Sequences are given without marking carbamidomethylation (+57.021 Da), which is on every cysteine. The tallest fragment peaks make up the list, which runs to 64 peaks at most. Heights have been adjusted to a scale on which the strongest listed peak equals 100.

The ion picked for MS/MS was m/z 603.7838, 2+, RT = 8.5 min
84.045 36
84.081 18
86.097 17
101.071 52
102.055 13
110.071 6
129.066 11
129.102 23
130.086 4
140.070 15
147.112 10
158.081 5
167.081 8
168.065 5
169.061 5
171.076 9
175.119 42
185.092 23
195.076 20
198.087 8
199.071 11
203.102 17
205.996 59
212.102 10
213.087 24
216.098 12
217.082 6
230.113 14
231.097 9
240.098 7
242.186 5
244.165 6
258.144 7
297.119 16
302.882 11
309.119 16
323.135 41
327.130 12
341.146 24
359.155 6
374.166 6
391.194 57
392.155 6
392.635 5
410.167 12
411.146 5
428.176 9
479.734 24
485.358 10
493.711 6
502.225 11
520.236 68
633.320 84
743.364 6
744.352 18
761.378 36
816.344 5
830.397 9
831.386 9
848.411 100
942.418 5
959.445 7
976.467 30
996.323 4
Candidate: ETQSQLESER (prob. 99%)
Modified residues: none
Formula: C47H79N15O22
Theoretical neutral mass: 1205.5524 Da
Precursor error: +0.5 ppm
Matched intensity: 66%
Bonds covered: 7 of 9
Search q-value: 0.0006
Taxon: Mus musculus
Fragment matches: Imm-E-H2O 84.045 | Imm-L/I 86.097 | Imm-Q 101.071 | a1 102.055 | y1 175.119 | internal QS-H2O 198.087 | internal ES-H2O 199.071 | a2 203.102 | internal TQ-H2O 212.102 | b2-H2O 213.087 | internal QS 216.098 | internal ES 217.082 | internal TQ 230.113 | b2 231.097 | b3-H2O 341.146 | b3 359.155 | y3-NH3 374.166 | y3 391.194 | b4-H2O 428.176 | y8-H2O++ 479.734 | y4-H2O 502.225 | y4 520.236 | y5 633.320 | y6-H2O 743.364 | y6-NH3 744.352 | y6 761.378 | y7-H2O 830.397 | y7-NH3 831.386 | y7 848.411 | y8-NH3 959.445 | y8 976.467

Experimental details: The sample material stems from Mus musculus. Recorded for this sample: treatment: IgG control pull-down. The peptides come from proteins digested with trypsin. Acquisition: HCD on Q Exactive.